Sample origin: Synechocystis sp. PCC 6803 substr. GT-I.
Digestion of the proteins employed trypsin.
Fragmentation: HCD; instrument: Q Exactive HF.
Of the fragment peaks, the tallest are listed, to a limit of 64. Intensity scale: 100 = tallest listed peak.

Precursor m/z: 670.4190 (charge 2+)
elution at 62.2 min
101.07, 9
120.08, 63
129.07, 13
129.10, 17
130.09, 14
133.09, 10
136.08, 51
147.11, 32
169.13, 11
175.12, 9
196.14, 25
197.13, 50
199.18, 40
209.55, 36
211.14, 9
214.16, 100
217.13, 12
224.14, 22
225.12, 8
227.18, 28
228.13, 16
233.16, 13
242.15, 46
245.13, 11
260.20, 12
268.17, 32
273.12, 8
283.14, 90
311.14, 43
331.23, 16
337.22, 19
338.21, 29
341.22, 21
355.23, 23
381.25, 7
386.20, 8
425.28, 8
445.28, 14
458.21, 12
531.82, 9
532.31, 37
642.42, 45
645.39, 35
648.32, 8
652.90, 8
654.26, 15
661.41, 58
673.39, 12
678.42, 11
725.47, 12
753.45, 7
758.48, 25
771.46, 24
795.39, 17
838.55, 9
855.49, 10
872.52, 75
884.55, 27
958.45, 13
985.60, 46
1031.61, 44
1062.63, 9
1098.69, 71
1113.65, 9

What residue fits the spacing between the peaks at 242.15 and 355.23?
A gap of 113.08 fits leucine or isoleucine (L/I), residue mass 113.08.

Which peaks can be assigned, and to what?
ion	m/z
y1+	147.11
y2+	260.20
y3+	331.23
y4+	445.28
y5+	532.31
y6+	645.39
y7+	758.48
y8+	872.52
y9+	985.60
y10+	1098.69
b2+	242.15
b3+	355.23
y1-H2O+	129.10
y1-NH3+	130.09
y8-NH3+	855.49
b2-H2O+	224.14
b2-NH3+	225.12
b3-H2O+	337.22
b3-NH3+	338.21
b6-NH3+	678.42
b10-H2O+	1062.63
a1+	101.07
a2+	214.16
prec-H2O++	661.41
int IL-CO	199.18
int IL	227.18
int LN	228.13
int SNA	273.12
int LLN	341.22
int LSNA	386.20

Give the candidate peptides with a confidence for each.
QILLNLLSNAIK
P(correct): 0.99
Other possibilities: nothing close

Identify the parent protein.
Circadian input-output histidine kinase CikA (sll1672, P72791), residues 484 to 495.

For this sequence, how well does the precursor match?
The error is 0.0 ppm, given a calculated m/z of 670.4190.

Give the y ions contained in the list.
y1, y2, y3, y4, y5, y6, y7, y8, y9 and y10.